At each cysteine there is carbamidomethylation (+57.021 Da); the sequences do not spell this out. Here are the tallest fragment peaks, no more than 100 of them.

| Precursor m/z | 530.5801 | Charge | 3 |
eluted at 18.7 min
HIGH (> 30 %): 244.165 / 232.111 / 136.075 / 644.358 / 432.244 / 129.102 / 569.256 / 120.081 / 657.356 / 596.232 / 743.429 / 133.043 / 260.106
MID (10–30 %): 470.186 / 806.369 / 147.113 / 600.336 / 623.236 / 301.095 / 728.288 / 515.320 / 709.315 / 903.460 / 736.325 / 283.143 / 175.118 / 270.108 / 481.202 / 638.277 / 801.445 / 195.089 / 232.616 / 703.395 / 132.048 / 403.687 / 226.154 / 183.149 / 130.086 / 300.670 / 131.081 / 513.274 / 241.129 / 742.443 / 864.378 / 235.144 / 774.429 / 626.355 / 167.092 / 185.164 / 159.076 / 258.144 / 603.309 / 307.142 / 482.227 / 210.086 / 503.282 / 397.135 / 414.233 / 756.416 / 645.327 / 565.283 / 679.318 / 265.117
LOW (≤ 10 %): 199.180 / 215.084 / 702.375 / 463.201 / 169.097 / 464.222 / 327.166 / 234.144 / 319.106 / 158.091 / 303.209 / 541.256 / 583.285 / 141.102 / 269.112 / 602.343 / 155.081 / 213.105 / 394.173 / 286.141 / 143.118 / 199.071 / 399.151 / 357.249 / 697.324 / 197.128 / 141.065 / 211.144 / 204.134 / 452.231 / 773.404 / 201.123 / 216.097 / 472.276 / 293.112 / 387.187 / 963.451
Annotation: {"129.102": "y1-H2O", "596.232": "y5", "133.043": "immonium C(cam)", "806.369": "y7", "147.113": "y1", "709.315": "y6", "283.143": "b6-H2O²⁺", "481.202": "y4", "195.089": "b2", "232.616": "b5-H2O²⁺", "403.687": "y7²⁺", "130.086": "y1-NH3", "864.378": "b9-NH3", "167.092": "a2", "307.142": "y2", "679.318": "b7-H2O", "463.201": "y4-H2O", "464.222": "b5-H2O", "583.285": "b6", "394.173": "y3", "697.324": "b7"}
First choice: GHSSLTNSPLDSSCK, probability 0.99
Theoretical neutral mass: 1588.7151 Da; Error: +2.1 ppm; Bond coverage: 10 of 14; Taxon: Homo sapiens

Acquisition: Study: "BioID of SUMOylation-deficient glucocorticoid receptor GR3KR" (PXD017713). Organism of origin: Homo sapiens. Conditions of this sample: strain: Flp-In 293 T-REx; material: cells; genotype: BirA*-GR3KR SUMOylation-deficient glucocorticoid receptor (K277,293,703R), tetracycline-inducible; treatment: dexamethasone; time: 6 h; extract: Strep-Tactin biotin pull-down. The protease here was trypsin. The instrument was LTQ Orbitrap Elite, and the fragmentation method was HCD.